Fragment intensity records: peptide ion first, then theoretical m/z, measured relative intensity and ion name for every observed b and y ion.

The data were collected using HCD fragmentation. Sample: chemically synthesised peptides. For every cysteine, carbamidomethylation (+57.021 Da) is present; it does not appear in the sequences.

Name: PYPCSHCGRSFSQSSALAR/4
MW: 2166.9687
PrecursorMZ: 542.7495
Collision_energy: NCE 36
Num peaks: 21
175.119 324 y1
246.156 54 y2
261.123 216 b2
359.240 108 y3
430.277 189 y4
517.309 216 y5
521.920 108 y14+++
550.930 54 y15+++
604.274 162 y16+++
604.341 216 y6
633.831 216 y12++
636.625 878 y17+++
690.979 95 y18+++
713.846 661 y13++
732.400 122 y7
782.376 405 y14++
819.432 122 y8
825.892 999 y15++
905.907 904 y16++
954.434 40 y17++
966.500 40 y9

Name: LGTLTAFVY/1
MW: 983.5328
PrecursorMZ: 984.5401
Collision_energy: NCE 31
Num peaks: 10
171.113 88 b2
182.081 44 y1
272.160 999 b3
281.150 338 y2
385.245 264 b4
428.218 88 y3
486.292 294 b5
557.329 558 b6
704.398 309 b7
803.466 118 b8

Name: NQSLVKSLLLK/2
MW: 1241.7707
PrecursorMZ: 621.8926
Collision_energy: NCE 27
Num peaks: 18
147.113 320 y1
243.109 599 b2
260.197 250 y2
330.141 140 b3
373.281 40 y3
443.225 90 b4
486.365 40 y4
500.842 230 y9++
542.293 150 b5
564.871 170 y10++
573.397 210 y5
701.492 270 y6
800.560 350 y7
870.504 70 b8
913.644 280 y8
983.588 250 b9
1000.677 999 y9
1096.672 180 b10

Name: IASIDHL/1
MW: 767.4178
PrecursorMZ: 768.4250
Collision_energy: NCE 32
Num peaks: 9
185.128 130 b2
269.161 999 y2
272.160 160 b3
384.188 539 y3
497.272 100 y4
500.271 120 b5
584.304 280 y5
637.330 519 b6
655.341 300 y6

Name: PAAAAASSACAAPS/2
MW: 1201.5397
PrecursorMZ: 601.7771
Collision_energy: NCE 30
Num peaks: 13
169.097 30 b2
203.103 999 y2
240.134 30 b3
274.140 50 y3
311.171 40 b4
382.208 60 b5
453.246 90 b6
540.278 40 b7
627.310 20 b8
698.347 30 b9
858.377 60 b10
929.415 90 b11
1000.452 90 b12

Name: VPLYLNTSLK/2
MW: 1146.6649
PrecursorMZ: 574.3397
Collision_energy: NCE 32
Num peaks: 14
147.113 70 y1
197.128 220 b2
260.197 40 y2
310.213 50 b3
347.229 50 y3
448.277 60 y4
473.276 30 b4
476.279 10 y8++
524.805 999 y9++
562.320 160 y5
675.404 330 y6
838.467 949 y7
951.551 579 y8
1048.604 190 y9

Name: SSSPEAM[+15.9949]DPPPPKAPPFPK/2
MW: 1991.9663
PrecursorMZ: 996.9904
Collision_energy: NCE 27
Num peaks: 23
244.166 90 y2
488.199 30 b5
559.236 40 b6
585.340 210 y5
586.845 130 y11++
656.377 40 y6
706.271 50 b7
717.876 20 y13++
753.395 60 y14++
821.298 420 b8
866.442 250 y16++
875.411 20 b17++
881.524 10 y8
909.958 70 y17++
978.577 80 y9
1015.404 20 b10
1075.630 100 y10
1172.683 999 y11
1287.710 60 y12
1408.641 80 b14
1434.745 40 y13
1505.694 10 b15
1749.815 30 b17

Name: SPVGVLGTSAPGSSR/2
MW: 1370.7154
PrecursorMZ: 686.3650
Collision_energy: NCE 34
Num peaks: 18
175.119 70 y1
185.092 280 b2
262.151 10 y2
284.160 150 b3
341.182 460 b4
406.204 30 y4
440.250 290 b5
503.257 350 y5
553.334 60 b6
574.294 150 y6
642.849 30 y14++
661.326 220 y7
762.374 210 y8
819.396 999 y9
932.480 999 y10
1031.548 160 y11
1088.569 609 y12
1187.638 170 y13

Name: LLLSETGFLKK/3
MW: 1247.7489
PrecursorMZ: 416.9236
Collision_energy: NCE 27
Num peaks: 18
147.113 90 y1
227.175 470 b2
275.208 100 y2
296.694 20 y5++
340.259 20 b3
347.218 50 y6++
388.292 70 y3
411.740 60 y7++
427.292 10 b4
455.256 490 y8++
511.798 999 y9++
535.360 50 y4
568.340 240 y10++
592.382 200 y5
693.429 330 y6
822.472 290 y7
909.504 639 y8
1022.588 30 y9

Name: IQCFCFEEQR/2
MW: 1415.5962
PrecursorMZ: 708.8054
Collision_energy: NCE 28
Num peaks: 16
175.119 60 y1
242.150 549 b2
303.178 130 y2
402.181 200 b3
432.220 130 y3
434.685 20 y6++
508.219 20 y7++
549.249 20 b4
561.263 140 y4
588.234 140 y8++
652.263 110 y9++
708.331 240 y5
868.362 340 y6
1015.430 370 y7
1175.461 999 y8
1303.519 20 y9

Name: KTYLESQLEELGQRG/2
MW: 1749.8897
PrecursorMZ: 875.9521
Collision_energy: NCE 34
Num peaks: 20
230.150 140 b2
232.140 50 y2
360.199 70 y3
393.213 80 b3
417.220 240 y4
506.297 80 b4
530.305 330 y5
635.340 90 b5
659.347 320 y6
722.372 50 b6
788.390 400 y7
901.474 420 y8
963.515 30 b8
1029.532 250 y9
1092.557 40 b9
1116.564 999 y10
1245.607 879 y11
1358.691 490 y12
1521.754 420 y13
1622.802 330 y14

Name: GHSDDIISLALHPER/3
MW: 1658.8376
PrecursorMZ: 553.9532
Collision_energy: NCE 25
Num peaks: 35
175.119 50 y1
195.088 589 b2
269.640 130 y4++
282.120 80 b3
326.182 80 y5++
361.701 100 y6++
369.674 30 b7++
397.147 20 b4
401.214 470 y3
413.190 70 b8++
418.243 60 y7++
461.759 140 y8++
469.733 40 b9++
505.251 110 b10++
512.174 40 b5
518.301 100 y9++
538.273 470 y4
561.793 10 b11++
574.843 60 y10++
625.258 180 b6
630.323 180 b12++
632.356 50 y11++
651.357 280 y5
689.870 150 y12++
722.394 270 y6
733.386 999 y13++
738.342 70 b7
743.370 30 b14++
825.374 100 b8
835.478 70 y7
922.510 210 y8
938.458 40 b9
1009.495 130 b10
1035.595 50 y9
1122.579 100 b11

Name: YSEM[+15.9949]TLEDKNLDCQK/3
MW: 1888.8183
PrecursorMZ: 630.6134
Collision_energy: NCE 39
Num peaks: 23
147.113 579 y1
251.103 380 b2
275.171 220 y2
380.145 90 b3
435.202 999 y3
453.229 90 y7++
510.743 120 y8++
527.181 30 b4
550.229 829 y4
575.264 110 y9++
614.264 40 b10++
631.806 150 y10++
663.313 549 y5
682.330 110 y11++
728.319 30 b12++
755.847 50 y12++
777.356 699 y6
863.885 30 y14++
905.451 420 y7
1020.478 430 y8
1149.521 440 y9
1262.604 170 y10
1363.652 120 y11